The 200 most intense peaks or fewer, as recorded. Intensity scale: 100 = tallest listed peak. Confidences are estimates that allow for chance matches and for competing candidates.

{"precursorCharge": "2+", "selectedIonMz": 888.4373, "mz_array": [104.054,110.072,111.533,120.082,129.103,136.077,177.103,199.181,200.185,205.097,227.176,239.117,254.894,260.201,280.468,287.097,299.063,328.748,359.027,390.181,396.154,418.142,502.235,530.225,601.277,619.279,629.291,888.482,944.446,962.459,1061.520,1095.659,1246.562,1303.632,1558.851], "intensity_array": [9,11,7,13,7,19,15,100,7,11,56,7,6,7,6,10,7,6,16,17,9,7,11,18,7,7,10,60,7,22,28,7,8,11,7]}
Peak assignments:
390.181  y3 +HFS
619.279  y5 +QT
962.459  y8 +ETI
1061.520  y9 +V
1303.632  y12 +GNA
227.176  b2 +LI
601.277  y5-H2O
944.446  y8-H2O
199.181  a2
287.097  int. DGN
418.142  int. MDGN
104.054  Imm-M
110.072  Imm-H
120.082  Imm-F
200.185  a2 iso1
Proposed peptide: LIMDGNAVETIQTHFS (confidence 90%)
Mods: none
Molecular formula: C77H122N20O26S
Theoretical neutral mass: 1774.8560 Da
Cleavages seen: 6 of 15
Protein's organism: Bacillus subtilis

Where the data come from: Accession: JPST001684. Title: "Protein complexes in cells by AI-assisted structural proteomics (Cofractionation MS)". Derived from Bacillus subtilis subsp. subtilis str. 168. The proteins had been digested by trypsin. Measured on Q Exactive.